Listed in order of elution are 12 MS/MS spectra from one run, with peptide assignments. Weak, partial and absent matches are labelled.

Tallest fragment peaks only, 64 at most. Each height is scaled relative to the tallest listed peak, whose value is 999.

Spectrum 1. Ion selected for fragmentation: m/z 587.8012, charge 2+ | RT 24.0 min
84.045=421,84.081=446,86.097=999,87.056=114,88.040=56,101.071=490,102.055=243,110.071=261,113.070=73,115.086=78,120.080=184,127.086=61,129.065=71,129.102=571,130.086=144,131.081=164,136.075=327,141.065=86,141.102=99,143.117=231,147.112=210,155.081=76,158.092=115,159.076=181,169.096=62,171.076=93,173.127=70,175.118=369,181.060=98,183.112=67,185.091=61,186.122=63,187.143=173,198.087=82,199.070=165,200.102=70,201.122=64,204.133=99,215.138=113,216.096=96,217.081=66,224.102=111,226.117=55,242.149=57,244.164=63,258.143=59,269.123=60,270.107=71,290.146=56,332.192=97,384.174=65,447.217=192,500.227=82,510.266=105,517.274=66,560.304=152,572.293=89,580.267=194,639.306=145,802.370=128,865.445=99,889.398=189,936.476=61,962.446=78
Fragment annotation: nothing assigned
First choice: no peptide assigned

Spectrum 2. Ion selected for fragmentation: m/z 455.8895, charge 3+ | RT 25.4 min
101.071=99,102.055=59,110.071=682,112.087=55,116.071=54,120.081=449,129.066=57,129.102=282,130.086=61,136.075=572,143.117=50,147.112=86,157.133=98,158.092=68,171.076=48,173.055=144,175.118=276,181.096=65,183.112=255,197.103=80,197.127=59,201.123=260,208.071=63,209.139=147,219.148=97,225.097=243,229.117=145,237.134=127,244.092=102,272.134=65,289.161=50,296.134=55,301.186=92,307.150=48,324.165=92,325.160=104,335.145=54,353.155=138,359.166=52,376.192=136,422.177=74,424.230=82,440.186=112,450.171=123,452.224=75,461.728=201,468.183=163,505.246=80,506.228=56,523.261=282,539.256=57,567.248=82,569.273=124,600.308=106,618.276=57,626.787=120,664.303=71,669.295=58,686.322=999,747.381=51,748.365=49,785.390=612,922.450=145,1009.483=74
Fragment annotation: nothing assigned
First choice: unassigned

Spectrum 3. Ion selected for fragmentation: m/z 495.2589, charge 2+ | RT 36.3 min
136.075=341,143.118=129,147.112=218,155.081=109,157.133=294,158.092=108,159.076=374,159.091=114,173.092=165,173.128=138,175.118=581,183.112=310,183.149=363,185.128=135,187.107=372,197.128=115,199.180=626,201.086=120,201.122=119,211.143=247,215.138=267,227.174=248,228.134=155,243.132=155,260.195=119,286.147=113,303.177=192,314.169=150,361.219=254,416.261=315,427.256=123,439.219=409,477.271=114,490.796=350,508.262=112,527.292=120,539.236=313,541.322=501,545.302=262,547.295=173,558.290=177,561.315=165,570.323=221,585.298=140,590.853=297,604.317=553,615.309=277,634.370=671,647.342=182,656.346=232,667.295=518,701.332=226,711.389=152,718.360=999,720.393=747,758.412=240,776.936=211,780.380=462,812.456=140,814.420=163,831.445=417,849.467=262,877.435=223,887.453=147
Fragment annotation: 718.360 -> y6, 175.118 -> y1, 604.317 -> y5, 831.445 -> y7, 159.076 -> b2, 361.219 -> y3, 701.332 -> y6-NH3, 547.295 -> y4, 814.420 -> y7-NH3, 159.091 -> W immonium, 158.092 -> y1-NH3
First choice: SALNGWSVR, probability 90%
Modifications: none
Intensity explained: 23%
Protein match: Uncharacterized protein (PHATR_4234, B5Y5W4)

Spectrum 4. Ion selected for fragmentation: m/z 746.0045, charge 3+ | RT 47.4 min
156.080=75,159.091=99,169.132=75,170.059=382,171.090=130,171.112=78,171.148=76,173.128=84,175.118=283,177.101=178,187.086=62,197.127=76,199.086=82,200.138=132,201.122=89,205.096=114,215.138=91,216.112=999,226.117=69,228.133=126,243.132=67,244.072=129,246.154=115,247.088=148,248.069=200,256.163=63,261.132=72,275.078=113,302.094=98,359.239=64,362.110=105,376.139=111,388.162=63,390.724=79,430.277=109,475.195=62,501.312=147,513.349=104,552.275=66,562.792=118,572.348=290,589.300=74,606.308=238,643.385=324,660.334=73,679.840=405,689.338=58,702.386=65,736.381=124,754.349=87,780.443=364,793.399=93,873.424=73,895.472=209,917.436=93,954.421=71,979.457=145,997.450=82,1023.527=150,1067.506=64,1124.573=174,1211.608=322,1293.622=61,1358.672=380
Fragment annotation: nothing assigned
First choice: unknown

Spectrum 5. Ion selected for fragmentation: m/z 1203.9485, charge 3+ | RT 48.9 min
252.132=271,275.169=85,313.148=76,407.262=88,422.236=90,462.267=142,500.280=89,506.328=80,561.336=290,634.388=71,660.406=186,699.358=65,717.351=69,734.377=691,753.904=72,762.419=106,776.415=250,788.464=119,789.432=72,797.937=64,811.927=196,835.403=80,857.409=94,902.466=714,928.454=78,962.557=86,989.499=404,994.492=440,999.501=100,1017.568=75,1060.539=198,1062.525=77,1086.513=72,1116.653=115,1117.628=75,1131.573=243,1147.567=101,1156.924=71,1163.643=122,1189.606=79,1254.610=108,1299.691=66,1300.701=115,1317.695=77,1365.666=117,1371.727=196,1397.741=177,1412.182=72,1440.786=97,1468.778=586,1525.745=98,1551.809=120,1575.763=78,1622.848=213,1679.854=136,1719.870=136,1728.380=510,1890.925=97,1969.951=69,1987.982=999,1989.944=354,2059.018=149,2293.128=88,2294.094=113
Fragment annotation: nothing assigned
First choice: no peptide assigned

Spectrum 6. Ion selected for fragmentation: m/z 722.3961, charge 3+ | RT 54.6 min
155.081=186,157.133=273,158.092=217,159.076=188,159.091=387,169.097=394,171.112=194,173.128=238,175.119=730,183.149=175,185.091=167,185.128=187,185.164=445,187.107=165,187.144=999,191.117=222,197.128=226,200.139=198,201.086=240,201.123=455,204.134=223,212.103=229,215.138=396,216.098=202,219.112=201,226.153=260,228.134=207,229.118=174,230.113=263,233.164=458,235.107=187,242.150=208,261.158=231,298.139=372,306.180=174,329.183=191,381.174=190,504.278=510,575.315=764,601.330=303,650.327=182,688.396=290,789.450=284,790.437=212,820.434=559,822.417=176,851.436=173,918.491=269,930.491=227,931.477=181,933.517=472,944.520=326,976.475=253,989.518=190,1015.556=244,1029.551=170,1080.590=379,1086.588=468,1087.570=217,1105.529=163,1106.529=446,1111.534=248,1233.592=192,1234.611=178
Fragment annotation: nothing assigned
First choice: none found

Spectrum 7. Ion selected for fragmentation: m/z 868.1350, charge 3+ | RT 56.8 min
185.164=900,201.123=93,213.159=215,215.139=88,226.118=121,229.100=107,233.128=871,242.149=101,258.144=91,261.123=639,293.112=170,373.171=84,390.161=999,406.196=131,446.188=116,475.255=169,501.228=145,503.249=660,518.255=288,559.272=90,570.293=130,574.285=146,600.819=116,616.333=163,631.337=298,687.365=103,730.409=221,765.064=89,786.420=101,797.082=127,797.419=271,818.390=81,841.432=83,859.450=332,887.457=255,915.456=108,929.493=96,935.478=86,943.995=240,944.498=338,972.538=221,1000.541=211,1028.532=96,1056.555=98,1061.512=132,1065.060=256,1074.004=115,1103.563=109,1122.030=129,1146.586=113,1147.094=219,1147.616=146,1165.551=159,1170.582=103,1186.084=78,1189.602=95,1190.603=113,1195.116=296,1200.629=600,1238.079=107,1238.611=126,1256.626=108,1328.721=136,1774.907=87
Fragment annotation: nothing assigned
First choice: not identified

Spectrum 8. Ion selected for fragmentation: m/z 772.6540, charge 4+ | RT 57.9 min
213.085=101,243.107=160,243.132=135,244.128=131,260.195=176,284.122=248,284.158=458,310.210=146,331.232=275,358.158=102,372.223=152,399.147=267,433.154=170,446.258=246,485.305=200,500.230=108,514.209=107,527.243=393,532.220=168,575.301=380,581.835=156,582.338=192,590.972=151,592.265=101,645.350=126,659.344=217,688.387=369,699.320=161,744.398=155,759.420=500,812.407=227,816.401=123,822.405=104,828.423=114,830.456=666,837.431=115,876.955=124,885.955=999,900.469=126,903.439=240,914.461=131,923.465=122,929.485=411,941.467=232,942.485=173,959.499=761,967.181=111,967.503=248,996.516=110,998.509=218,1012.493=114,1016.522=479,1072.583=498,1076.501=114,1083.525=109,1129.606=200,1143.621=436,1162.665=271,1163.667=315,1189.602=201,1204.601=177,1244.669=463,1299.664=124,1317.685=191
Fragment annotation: nothing assigned
First choice: no peptide assigned

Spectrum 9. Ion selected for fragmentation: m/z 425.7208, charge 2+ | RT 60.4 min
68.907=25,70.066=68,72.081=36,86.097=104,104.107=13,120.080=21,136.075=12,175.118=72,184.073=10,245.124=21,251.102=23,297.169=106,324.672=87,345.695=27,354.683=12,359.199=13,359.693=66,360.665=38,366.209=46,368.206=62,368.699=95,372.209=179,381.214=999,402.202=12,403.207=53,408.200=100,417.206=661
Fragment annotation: nothing assigned
First choice: unidentified

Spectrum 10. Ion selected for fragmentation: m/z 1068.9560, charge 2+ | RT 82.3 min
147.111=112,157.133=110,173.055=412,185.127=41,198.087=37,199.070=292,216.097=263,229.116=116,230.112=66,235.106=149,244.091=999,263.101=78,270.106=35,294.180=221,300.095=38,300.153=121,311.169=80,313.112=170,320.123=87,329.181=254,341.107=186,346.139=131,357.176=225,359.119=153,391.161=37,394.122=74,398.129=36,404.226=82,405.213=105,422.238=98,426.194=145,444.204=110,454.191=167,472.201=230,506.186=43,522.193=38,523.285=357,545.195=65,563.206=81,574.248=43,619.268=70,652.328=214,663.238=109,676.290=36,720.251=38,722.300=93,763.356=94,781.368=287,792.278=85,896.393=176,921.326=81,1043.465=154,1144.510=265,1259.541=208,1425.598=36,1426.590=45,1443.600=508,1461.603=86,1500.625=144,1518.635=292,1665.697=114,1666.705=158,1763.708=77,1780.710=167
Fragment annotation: nothing assigned
First choice: unidentified

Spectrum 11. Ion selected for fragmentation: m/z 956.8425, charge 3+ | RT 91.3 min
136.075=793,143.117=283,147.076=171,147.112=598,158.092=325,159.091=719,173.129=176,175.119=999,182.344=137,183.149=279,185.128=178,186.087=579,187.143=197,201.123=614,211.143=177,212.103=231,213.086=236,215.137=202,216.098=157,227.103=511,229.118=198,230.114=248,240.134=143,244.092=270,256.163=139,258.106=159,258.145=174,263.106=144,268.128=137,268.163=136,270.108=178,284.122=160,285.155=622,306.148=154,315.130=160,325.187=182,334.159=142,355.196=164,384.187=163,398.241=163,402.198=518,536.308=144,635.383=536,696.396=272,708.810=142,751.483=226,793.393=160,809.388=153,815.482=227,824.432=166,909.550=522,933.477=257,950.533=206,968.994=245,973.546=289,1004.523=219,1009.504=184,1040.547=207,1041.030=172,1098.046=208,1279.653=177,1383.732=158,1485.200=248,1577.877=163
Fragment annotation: nothing assigned
First choice: no reliable match

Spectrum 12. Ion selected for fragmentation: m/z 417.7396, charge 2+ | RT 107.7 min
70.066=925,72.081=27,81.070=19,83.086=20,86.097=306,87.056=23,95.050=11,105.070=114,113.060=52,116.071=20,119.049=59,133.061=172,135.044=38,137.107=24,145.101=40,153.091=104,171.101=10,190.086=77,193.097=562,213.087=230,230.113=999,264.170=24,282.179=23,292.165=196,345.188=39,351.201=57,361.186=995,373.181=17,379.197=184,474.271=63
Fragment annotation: nothing assigned
First choice: unidentified

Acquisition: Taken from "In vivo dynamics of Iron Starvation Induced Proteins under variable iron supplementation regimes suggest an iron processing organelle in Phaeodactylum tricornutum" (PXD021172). The sample originates from Phaeodactylum tricornutum. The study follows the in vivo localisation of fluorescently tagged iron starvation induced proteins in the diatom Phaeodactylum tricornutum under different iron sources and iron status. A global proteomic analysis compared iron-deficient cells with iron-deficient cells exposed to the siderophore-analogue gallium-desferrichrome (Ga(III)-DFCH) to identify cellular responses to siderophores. Recorded for this sample: material: cells. Digestion: trypsin. The peptides were measured on Q Exactive Plus.